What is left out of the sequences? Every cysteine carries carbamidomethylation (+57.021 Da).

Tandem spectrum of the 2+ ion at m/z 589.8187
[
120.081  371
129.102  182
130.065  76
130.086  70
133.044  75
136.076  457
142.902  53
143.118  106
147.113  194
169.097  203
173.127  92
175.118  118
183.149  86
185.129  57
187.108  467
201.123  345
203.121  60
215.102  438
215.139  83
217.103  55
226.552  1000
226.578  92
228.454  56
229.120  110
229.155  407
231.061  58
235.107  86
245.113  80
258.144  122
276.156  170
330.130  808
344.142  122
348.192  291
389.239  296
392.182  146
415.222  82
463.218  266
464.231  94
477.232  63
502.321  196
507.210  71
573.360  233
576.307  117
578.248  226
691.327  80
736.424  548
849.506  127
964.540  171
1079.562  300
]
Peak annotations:
147.113 → y1 +K
276.156 → y2 +E
389.239 → y3 +I
502.321 → y4 +I
573.360 → y5 +A
736.424 → y6 +Y
849.506 → y7 +I
964.540 → y8 +D
1079.562 → y9 +D
215.102 → b2 +VD
330.130 → b3 +D
129.102 → y1-H2O
130.086 → y1-NH3
258.144 → y2-H2O
187.108 → a2
185.129 → int(AI)
201.123 → int(DI-CO)
229.120 → int(DI)
231.061 → int(DD)
235.107 → int(YA)
344.142 → int(DDI)
348.192 → int(IYA)
392.182 → int(DIY)
463.218 → int(DIYA)
507.210 → int(DDIY)
136.076 → imm. Y
Sequence: VDDIYAIIEK [99%]
Calculated mass: 1177.6231 Da | Error: -0.2 ppm | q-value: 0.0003 | Protein's organism: Fervidobacterium changbaicum | Measured neutral mass: 1177.623 Da

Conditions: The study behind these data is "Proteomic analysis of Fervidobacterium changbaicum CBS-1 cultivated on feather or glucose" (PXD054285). Origin (species): Fervidobacterium changbaicum. The sample: strain: CBS-1; genome: CP026721. The protease here was trypsin. For these measurements the instrument was Orbitrap Exploris 480.